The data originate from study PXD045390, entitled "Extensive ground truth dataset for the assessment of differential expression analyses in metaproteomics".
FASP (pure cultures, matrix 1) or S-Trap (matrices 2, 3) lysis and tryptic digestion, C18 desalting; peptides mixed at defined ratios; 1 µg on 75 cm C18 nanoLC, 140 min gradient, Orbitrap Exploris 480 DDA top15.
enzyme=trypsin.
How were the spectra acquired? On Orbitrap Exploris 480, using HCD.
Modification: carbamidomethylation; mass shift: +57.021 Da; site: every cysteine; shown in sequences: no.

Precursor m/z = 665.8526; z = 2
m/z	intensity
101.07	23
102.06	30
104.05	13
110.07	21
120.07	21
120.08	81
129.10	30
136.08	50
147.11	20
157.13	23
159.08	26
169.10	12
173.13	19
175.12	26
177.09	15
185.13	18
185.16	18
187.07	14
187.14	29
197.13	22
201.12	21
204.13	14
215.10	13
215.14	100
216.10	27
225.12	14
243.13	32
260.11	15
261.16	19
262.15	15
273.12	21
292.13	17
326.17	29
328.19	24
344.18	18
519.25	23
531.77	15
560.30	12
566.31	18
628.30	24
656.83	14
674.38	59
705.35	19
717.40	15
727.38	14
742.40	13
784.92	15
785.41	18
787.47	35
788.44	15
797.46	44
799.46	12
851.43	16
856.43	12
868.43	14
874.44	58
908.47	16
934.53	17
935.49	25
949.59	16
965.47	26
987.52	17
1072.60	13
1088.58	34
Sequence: ELTIFVHSLGGGT (99%)
Modifications: none
Formula: C60H95N15O19
Mass error: -1.7 ppm
Matched intensity: 39%
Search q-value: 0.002
Order not fixed by the main ion series: E1-L2, H7-G11
Assignments:
a1: 102.06
Imm-H: 110.07
y1: 120.07
Imm-F: 120.08
y2-H2O: 159.08
y2: 177.09
a2: 215.14
y3-H2O: 216.10
b2-H2O: 225.12
b2: 243.13
y4-H2O: 273.12
b3-H2O: 326.17
b3: 344.18
y7: 628.30
y8: 727.38
y9-H2O: 856.43
y9: 874.44
y10: 987.52
y11: 1088.58